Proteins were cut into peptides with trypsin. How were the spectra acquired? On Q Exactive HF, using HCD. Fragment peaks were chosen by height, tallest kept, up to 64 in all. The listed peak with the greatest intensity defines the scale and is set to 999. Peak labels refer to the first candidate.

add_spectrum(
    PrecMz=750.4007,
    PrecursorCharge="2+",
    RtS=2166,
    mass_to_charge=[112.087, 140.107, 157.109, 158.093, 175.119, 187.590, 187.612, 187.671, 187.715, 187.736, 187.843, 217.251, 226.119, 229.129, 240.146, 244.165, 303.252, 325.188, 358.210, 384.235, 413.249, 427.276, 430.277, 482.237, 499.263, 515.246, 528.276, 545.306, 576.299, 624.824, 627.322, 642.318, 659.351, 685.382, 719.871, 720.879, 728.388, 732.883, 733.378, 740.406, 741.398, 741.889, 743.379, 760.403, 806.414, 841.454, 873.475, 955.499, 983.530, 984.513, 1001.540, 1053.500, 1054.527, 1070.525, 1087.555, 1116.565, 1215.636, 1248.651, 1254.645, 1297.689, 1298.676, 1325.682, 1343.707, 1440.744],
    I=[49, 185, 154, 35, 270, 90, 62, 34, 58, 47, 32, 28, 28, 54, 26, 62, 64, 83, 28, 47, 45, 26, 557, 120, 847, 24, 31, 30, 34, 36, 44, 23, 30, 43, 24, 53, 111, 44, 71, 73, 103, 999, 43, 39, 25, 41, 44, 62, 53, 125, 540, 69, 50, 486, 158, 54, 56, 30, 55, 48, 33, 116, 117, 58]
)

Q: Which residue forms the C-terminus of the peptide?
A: R = arginine.

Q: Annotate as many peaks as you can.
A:
m/z 175.119: y1
m/z 430.277: y3
m/z 545.306: y4
m/z 659.351: y5
m/z 760.403: y6
m/z 873.475: y7
m/z 1001.540: y8
m/z 1116.565: y9
m/z 1215.636: y10
m/z 384.235: b3
m/z 499.263: b4
m/z 627.322: b5
m/z 740.406: b6
m/z 841.454: b7
m/z 955.499: b8
m/z 1070.525: b9
m/z 1254.645: b10
m/z 1325.682: b11
m/z 157.109: y1-H2O
m/z 158.093: y1-NH3
m/z 229.129: y2-NH3
m/z 413.249: y3-NH3
m/z 528.276: y4-NH3
m/z 642.318: y5-NH3
m/z 983.530: y8-H2O
m/z 984.513: y8-NH3
m/z 482.237: b4-NH3
m/z 1053.500: b9-NH3
m/z 1297.689: a11
m/z 741.398: precursor-H2O 2+
m/z 741.889: precursor-NH3 2+
m/z 515.246: int(TNDK(+56.03))
m/z 112.087: immonium R-NH3

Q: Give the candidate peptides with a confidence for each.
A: RQVDQLTNDK(+56.03)AR
Confidence: 0.90

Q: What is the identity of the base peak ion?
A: The ion precursor-NH3 2+ gives the peak at m/z 741.889; it corresponds to the whole peptide after loss of ammonia.

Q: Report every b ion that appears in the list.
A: b3, b4, b5, b6, b7, b8, b9, b10 and b11.

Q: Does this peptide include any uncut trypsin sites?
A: The sequence shows 1: after R1.